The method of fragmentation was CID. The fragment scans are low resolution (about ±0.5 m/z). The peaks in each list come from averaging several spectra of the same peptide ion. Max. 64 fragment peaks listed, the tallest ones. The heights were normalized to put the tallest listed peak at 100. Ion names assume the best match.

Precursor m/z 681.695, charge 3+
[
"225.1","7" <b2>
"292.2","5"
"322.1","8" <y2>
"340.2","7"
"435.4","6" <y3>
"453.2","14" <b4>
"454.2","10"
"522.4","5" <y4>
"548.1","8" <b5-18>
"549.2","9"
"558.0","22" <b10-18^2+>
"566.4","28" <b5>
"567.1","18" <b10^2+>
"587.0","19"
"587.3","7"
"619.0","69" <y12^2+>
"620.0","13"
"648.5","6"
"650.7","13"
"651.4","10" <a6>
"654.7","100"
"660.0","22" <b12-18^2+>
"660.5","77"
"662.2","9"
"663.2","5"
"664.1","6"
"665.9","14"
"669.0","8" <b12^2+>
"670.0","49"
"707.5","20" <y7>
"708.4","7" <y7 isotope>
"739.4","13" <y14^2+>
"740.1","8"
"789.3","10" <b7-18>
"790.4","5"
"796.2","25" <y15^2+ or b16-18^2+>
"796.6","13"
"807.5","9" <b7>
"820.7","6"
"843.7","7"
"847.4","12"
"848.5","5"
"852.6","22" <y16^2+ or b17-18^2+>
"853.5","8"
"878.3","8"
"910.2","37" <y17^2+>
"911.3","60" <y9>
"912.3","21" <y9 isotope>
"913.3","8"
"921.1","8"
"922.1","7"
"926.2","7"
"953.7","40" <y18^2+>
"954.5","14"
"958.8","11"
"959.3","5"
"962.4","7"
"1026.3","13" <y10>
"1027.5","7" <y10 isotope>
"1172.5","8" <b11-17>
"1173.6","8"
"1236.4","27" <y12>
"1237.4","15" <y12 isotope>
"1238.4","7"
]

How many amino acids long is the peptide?
19 residues.

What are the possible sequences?
  HSDIILKPLDGM[Oxidation]GGASIFR [99%]